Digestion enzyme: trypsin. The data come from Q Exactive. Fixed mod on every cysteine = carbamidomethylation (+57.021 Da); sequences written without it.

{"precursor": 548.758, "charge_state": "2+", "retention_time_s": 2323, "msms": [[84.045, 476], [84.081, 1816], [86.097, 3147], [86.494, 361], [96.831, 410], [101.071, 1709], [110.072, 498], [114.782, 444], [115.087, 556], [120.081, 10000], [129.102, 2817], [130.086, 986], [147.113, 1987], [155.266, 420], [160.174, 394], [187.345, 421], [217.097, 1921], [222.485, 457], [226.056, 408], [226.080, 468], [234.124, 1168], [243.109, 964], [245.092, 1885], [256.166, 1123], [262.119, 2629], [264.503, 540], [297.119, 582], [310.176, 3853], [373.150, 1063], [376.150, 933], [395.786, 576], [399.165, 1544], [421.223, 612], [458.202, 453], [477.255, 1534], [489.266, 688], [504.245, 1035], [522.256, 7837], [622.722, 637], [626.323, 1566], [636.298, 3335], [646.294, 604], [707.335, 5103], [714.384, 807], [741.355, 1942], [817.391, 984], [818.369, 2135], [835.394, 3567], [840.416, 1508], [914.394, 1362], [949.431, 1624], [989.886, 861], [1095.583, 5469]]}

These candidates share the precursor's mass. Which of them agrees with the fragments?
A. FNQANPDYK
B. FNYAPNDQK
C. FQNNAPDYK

A, namely FNQANPDYK. b and y ions matched: 8 for A, 5 for B and 5 for C.

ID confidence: near certain, 99%
Annotated peaks:
84.045: immonium Q-NH3
84.081: immonium K-NH3
101.071: immonium Q
120.081: immonium F
129.102: y1-H2O
130.086: y1-NH3
147.113: y1
234.124: a2
243.109: internal-NQ
245.092: b2-NH3
262.119: b2
310.176: y2
373.150: b3-NH3
376.150: internal-PDY
504.245: y4-H2O
522.256: y4
636.298: y5
707.335: y6
817.391: y7-H2O
818.369: y7-NH3
835.394: y7
949.431: y8
Further peaks fit a co-eluting peptide: AALVDHDNIK (2+, m/z 548.29): b3 256.166, y4 489.266, y5 626.323, y6 741.355, y7 840.416